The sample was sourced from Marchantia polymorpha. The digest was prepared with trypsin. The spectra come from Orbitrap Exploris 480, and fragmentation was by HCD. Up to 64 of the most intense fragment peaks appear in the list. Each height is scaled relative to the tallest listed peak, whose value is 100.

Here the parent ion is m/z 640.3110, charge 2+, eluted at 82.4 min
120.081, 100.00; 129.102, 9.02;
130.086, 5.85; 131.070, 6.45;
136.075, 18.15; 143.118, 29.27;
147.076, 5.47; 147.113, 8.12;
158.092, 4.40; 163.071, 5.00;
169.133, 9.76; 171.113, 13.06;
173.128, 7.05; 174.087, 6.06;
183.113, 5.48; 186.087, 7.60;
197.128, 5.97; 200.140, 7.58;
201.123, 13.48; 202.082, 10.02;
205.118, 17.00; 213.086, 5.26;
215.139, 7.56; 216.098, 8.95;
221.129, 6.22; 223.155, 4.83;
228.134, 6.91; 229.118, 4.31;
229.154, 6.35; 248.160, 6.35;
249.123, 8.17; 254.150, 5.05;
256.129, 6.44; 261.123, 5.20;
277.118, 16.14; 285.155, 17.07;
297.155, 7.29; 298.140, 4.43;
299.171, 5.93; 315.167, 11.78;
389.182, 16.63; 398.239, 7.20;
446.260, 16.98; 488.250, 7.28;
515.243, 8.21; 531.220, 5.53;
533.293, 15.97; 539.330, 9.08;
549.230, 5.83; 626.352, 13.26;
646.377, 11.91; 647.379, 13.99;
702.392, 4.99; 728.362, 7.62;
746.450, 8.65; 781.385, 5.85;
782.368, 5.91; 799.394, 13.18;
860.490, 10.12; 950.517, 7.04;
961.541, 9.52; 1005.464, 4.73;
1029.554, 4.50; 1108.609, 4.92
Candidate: VANIESGGAFEVS (high)
Precursor error: -1.4 ppm
Explained intensity: 36%
Bonds covered: 6 of 12
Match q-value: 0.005
Residues whose order the peaks leave open: V1-A2, E5-G8, F10-E11, V12-S13
Annotated peaks:
120.08	imm(F)
143.12	a2
171.11	b2
186.09	int(GGA)
202.08	int(SGG)
205.12	y2
285.16	b3
299.17	int(ANI)
398.24	b4
728.36	b8
781.39	b9-H2O
782.37	b9-NH3
799.39	b9